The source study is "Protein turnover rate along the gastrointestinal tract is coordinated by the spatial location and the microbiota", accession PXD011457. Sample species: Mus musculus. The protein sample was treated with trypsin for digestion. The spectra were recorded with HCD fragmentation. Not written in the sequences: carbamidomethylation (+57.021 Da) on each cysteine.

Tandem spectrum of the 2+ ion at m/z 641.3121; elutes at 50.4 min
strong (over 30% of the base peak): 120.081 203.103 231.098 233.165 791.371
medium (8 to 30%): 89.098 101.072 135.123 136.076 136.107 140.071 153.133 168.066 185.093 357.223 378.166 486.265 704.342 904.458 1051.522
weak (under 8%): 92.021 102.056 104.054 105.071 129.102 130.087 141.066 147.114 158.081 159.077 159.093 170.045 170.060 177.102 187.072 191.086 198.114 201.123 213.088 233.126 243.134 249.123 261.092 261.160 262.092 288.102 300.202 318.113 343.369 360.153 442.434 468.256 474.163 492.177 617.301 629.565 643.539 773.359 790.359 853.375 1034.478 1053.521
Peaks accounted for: 153.133 -> y1 | 300.202 -> y2 | 357.223 -> y3 | 486.265 -> y4 | 617.301 -> y5 | 704.342 -> y6 | 791.371 -> y7 | 904.458 -> y8 | 1051.522 -> y9 | 231.098 -> b2 | 378.166 -> b3 | 135.123 -> y1-H2O | 136.107 -> y1-NH3 | 468.256 -> y4-H2O | 773.359 -> y7-H2O | 213.088 -> b2-H2O | 360.153 -> b3-H2O | 203.103 -> a2 | 159.077 -> int EG-CO | 187.072 -> int EG | 201.123 -> int IS | 233.165 -> int FI-CO | 261.092 -> int ME | 261.160 -> int FI | 318.113 -> int MEG | 102.056 -> imm. E | 104.054 -> imm. M | 120.081 -> imm. F
Suggested sequence: TEFISSMEGFK(+6.02) (0.99)
Precursor mass error: +3.3 ppm; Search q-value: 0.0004; Protein match: Gamma-glutamyl hydrolase (Ggh, Q9Z0L8); Protein's organism: Mus musculus; Neutral mass: 1280.610 Da; Order not fixed by the main ion series: T1-E2